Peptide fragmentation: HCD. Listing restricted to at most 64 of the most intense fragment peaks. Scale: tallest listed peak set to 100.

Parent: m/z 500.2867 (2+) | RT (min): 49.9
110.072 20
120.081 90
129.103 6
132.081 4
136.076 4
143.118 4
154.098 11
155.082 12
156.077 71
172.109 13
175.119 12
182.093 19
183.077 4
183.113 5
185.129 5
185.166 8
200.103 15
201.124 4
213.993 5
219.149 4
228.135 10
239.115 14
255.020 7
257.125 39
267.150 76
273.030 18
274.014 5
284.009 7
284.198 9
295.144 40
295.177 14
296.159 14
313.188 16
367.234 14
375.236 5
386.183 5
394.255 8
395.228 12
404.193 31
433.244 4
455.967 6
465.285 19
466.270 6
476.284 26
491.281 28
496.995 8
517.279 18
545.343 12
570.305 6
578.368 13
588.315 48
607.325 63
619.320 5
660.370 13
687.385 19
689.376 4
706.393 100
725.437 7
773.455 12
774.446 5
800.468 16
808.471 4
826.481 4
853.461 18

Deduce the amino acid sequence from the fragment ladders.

The precursor has m/z 500.2867 and charge 2+, which gives a neutral mass of 998.559 Da.

Here is the y series, read from the C-terminus and starting from water plus a proton (19.018):
y1 156.077: +137.059 = H
y2 257.125: +101.048 = T
y3 404.193: +147.068 = F
y4 517.279: +113.086 = L/I
y5 588.315: +71.036 = A
y6 687.385: +99.070 = V
y7 800.468: +113.083 = L/I
MH+ minus the last y ion: 199.10 = perhaps A + Q (order unknown)

b ladder, starting at 1.007 for a proton, read from the N-terminus:
b2 200.103: +199.096 = perhaps A + Q (order unknown)
b3 313.188: +113.085 = L/I

Putting the steps together: (199.096 Da)LVALFTH. This is not a full sequence. Any L could be I.

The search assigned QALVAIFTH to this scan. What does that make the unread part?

Gap 199.096 -> QA (199.096)
Total: 998.555 Da calculated, 998.559 Da from the precursor.

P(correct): 99%
Fragment ions: imm. H (110.072), imm. F (120.081), y1 (156.077), a2 (172.109), b2-18 (182.093), b2-17 (183.077), int. AL (185.129), b2 (200.103), y2-18 (239.115), y2 (257.125), int. ALV (284.198), b3-18 (295.177), b3-17 (296.159), b3 (313.188), y3-18 (386.183), b4-17 (395.228), y3 (404.193), int. AIFT (433.244), b5-18 (465.285), b5-17 (466.270), prec-18^2+ (491.281), y4 (517.279), y5-18 (570.305), b6-18 (578.368), y5 (588.315), y6 (687.385), b7-18 (725.437), y7 (800.468), b8-18 (826.481)